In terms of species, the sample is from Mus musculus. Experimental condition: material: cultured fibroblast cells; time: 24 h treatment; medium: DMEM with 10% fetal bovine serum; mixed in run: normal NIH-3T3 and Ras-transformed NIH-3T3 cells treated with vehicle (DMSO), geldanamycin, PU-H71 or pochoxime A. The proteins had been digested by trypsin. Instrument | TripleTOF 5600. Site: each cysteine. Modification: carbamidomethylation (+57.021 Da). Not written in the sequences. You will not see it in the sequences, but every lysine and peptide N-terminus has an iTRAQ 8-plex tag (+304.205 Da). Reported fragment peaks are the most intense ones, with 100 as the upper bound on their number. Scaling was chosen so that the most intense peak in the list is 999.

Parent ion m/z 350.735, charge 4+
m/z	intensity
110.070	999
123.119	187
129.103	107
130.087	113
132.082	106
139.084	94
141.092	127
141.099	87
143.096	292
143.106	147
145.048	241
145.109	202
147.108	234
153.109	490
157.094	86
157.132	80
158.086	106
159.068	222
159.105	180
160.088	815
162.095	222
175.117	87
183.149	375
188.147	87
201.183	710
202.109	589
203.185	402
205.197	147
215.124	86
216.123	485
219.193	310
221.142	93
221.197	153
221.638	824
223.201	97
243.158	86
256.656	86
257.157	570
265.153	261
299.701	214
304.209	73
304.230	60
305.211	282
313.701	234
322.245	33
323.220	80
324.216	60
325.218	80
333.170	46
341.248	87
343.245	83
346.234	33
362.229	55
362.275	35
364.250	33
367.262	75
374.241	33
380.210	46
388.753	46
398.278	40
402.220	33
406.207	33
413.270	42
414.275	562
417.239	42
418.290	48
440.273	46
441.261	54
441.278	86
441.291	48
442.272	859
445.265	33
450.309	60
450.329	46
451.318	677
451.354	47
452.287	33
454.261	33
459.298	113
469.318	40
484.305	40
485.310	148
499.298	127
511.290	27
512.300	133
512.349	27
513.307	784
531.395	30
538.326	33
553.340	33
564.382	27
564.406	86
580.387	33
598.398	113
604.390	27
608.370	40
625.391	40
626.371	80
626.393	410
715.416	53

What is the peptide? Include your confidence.
1. HAIPIIK [confident]

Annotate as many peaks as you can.
110.070 = immonium H | 221.638 = b_1^2 | 257.157 = b_2^2 | 305.211 = intact tag | 313.701 = b_3^2 | 346.234 = prec-18^4 | 362.229 = b_4^2 | 414.275 = a_1 | 442.272 = b_1 | 451.318 = y_1 | 485.310 = a_2 | 513.307 = b_2 | 564.406 = y_2 | 598.398 = a_3 | 626.393 = b_3

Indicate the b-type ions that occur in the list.
b1, b2, b3 and b4.

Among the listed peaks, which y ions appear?
y1 and y2.